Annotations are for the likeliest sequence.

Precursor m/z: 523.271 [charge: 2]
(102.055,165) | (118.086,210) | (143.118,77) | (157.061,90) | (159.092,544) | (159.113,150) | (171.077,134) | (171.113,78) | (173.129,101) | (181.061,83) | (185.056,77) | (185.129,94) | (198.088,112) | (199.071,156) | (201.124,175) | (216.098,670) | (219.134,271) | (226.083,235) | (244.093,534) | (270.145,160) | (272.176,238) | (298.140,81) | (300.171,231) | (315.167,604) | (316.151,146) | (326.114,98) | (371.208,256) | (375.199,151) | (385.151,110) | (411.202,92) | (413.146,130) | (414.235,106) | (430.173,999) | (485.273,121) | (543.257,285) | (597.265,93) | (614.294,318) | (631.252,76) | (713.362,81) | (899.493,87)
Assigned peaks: 118.086: y1 +V, 219.134: y2 +T, 244.093: b2 +NE, 430.173: b3 +W, 543.257: b4 +I, 614.294: b5 +A, 713.362: b6 +V, 201.124: y2-H2O, 315.167: y3-H2O, 316.151: y3-NH3, 414.235: y4-H2O, 485.273: y5-H2O, 226.083: b2-H2O, 413.146: b3-NH3, 597.265: b5-NH3, 216.098: a2, 143.118: int. AV-CO, 171.113: int. AV, 185.129: int. IA, 272.176: int. WI-CO, 300.171: int. WI, 371.208: int. WIA, 102.055: Imm-E, 159.092: Imm-W
ID: NEWIAVNTV, 99%
Chemical formula: C47H72N12O15; Share of listed intensity explained: 79%; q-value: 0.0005; Protein match: MOB kinase activator 1A (MOB1A, Q9H8S9); Species: Homo sapiens; Measured neutral mass: 1044.527 Da

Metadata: The sample was prepared from Homo sapiens. The workflow contained no protease digestion step. The measurements were made on Orbitrap Fusion.